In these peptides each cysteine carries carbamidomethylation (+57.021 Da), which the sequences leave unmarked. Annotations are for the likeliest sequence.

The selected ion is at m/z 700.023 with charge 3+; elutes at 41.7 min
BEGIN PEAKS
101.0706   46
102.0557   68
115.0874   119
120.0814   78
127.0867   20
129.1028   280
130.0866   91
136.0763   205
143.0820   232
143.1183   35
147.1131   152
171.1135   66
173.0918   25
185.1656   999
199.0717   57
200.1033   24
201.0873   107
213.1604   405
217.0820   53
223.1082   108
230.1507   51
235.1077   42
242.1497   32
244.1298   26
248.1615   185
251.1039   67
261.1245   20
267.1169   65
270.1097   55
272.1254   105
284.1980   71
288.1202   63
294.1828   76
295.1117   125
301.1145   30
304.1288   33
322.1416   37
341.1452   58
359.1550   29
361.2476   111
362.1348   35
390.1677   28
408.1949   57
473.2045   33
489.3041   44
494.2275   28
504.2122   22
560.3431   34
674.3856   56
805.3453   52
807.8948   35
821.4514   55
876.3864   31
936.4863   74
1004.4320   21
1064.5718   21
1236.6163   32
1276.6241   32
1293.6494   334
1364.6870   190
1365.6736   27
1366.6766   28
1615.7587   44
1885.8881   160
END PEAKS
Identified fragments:
147.1131	y1
248.1615	y2
361.2476	y3
489.3041	y4
560.3431	y5
674.3856	y6
821.4514	y7
936.4863	y8
1064.5718	y9
1236.6163	y11
1293.6494	y12
1364.6870	y13
807.8948	y15^2
1885.8881	y18
213.1604	b2
284.1980	b3
129.1028	y1-18
130.0866	y1-17
230.1507	y2-18
1276.6241	y12-17
185.1656	a2
115.0874	AA-28 internal
143.0820	AA internal
143.1183	VA-28 internal
171.1135	VA internal
173.0918	AE-28 internal
199.0717	ES-18 internal
200.1033	AQ internal
201.0873	AE internal
217.0820	ES internal
223.1082	SY-28 internal
235.1077	YA internal
242.1497	QL internal
244.1298	DK internal
251.1039	SY internal
270.1097	AES-18 internal
272.1254	AAE internal
288.1202	AES internal
301.1145	AGGD internal
304.1288	SYA-18 internal
322.1416	SYA internal
359.1550	DKD internal
101.0706	imm Q
102.0557	imm E
120.0814	imm F
136.0763	imm Y
Peptide candidates:
1. IVAAESYAGGDKDFNAQLTK, probability 0.99
Mods: none
Formula: C92H144N24O32
Backbone bonds with an ion: 15 of 19
Measured neutral mass: 2097.047 Da

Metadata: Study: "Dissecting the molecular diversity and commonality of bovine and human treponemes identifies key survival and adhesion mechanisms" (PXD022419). Recorded for this sample: material: cell pellet. The proteins were cleaved with trypsin. Data were collected on Q Exactive.